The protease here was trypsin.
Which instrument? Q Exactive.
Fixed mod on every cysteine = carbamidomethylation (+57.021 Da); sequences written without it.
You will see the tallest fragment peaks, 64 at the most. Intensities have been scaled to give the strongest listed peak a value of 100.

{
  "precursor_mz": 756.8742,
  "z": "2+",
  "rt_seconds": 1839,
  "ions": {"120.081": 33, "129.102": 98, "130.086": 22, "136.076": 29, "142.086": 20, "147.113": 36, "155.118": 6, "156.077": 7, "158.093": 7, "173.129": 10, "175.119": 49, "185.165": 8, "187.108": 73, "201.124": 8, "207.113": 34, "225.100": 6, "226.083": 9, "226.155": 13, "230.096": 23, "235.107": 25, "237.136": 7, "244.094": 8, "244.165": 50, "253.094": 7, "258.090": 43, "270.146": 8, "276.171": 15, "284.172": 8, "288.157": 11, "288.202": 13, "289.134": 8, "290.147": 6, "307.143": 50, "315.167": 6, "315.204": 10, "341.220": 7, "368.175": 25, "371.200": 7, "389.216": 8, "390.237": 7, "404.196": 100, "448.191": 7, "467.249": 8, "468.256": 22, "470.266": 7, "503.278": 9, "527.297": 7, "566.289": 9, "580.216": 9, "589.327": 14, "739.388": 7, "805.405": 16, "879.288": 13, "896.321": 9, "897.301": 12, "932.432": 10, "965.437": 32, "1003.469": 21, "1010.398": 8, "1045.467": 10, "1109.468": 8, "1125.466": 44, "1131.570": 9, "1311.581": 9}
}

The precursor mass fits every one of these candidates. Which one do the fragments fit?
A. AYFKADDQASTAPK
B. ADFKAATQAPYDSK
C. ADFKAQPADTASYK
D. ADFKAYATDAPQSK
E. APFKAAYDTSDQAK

A fits best.

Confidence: probable
Matched peaks: 120.081 F immonium | 129.102 y1-H2O+ | 130.086 y1-NH3+ | 136.076 Y immonium | 147.113 y1+ | 207.113 a2+ | 226.155 y2-H2O+ | 235.107 b2+ | 244.165 y2+ | 270.146 int(TAP) | 315.167 int(KAD) | 315.204 y3+ | 503.278 y5+ | 566.289 y11++ | 932.432 y9+ | 1003.469 y10+ | 1131.570 y11+